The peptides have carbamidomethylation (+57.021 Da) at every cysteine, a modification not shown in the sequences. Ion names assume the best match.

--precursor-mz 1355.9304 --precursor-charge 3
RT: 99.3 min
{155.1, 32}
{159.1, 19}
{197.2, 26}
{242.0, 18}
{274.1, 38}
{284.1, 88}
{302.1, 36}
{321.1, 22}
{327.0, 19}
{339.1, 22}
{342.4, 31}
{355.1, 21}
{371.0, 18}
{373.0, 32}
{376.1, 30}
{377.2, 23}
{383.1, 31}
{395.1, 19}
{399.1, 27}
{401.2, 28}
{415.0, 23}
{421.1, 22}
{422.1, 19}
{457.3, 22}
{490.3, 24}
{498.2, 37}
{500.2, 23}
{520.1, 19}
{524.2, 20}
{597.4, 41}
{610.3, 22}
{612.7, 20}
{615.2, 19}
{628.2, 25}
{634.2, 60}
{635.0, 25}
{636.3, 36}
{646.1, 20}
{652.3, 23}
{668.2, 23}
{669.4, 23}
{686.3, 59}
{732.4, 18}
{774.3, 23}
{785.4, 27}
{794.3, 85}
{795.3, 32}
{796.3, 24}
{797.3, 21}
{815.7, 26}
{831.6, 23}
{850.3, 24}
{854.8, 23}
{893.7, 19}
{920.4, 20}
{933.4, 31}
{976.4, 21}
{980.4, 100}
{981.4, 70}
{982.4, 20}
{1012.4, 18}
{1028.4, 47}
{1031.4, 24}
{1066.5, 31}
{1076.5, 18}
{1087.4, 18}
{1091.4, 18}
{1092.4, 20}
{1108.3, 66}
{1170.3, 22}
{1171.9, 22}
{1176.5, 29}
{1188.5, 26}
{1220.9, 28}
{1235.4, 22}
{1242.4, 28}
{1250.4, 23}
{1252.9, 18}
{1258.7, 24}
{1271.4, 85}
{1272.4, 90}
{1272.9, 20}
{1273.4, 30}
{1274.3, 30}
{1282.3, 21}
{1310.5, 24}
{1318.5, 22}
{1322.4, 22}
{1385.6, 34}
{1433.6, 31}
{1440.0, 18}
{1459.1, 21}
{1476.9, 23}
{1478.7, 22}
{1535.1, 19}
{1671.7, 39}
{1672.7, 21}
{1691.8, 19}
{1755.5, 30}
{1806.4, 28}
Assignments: 155.1 b2-H2O, 159.1 W immonium, 274.1 a3, 284.1 b3-H2O, 302.1 b3, 376.1 y3, 383.1 b4-H2O, 401.2 b4, 490.3 y4, 498.2 b5, 597.4 b6, 634.2 y6, 635.0 y6 iso1, 636.3 y10 2+, 794.3 y7, 795.3 y7 iso1, 980.4 y8, 981.4 y8 iso1, 1091.4 y9-NH3, 1108.3 y9, 1271.4 y10, 1671.7 y14, 1672.7 y14 iso1, 1691.8 y28 2+
Candidate: ATEVPVSWESFNNGDCFILDLGN(deam)DIYQWCGSNSNR
Match confidence: 50%
Lower-ranked matches: ATEVPVSWESFNN(deam)GDCFILDLGNDIYQWCGSNSNR (confidence 15%); ATEVPVSWESFNNGDCFILDLGNDIYQWCGSNSNR picked at isotope +1 (confidence 10%); ATEVPVSWESFNNGDCFILDLGNDIYQ(deam)WCGSNSNR (confidence 5%)
Measured neutral mass: 4064.769 Da

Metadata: The enzyme used for digestion was trypsin. Acquired with HCD fragmentation. Expect fragment mass errors of up to 0.5 m/z.